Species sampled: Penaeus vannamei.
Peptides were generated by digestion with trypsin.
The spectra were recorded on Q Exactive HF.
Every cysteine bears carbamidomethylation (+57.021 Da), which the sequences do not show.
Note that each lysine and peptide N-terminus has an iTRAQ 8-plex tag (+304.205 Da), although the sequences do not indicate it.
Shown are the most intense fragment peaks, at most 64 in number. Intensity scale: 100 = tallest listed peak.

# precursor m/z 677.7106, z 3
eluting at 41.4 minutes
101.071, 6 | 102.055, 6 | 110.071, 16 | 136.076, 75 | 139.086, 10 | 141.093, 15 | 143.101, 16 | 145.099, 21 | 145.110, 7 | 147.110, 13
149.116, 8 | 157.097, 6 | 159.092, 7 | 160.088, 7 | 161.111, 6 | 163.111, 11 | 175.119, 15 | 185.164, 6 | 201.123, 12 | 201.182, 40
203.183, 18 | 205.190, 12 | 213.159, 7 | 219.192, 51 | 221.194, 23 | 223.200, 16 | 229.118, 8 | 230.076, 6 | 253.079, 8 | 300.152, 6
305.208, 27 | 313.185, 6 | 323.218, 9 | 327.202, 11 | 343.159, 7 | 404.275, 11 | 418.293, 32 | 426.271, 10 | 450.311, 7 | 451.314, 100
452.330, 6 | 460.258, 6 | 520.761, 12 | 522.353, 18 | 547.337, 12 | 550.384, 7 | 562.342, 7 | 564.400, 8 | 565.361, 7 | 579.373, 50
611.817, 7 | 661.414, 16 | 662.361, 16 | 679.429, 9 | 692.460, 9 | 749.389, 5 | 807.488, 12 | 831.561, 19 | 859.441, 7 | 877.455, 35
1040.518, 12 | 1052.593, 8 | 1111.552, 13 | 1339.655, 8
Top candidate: IEN(+0.98)SQYALDIGAK
ID confidence: confident, 99%
Formula: C76[13C]14H147N21[15N]2O29; Error: -2.2 ppm; Explained intensity: 45%; Bonds covered: 12 of 12; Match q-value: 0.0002; From protein: glutamyl aminopeptidase (C7M84_011596, A0A3R7NYB6); Residues: 60-72; Taxon: Penaeus vannamei; Order not shown by the fragments: none
Peaks accounted for: imm(Q) = 101.07, imm(E) = 102.06, imm(Y) = 136.08, internal LD-28 = 201.12, internal LD = 229.12, internal ALD = 300.15, b1 = 418.29, y1 = 451.31, y2 = 522.35, b2 = 547.34, y3-17 = 562.34, y3 = 579.37, b3 = 662.36, y4 = 692.46, b4 = 749.39, y5 = 807.49, b5-18 = 859.44, b5 = 877.46, b6 = 1040.52, b7 = 1111.55, b9 = 1339.66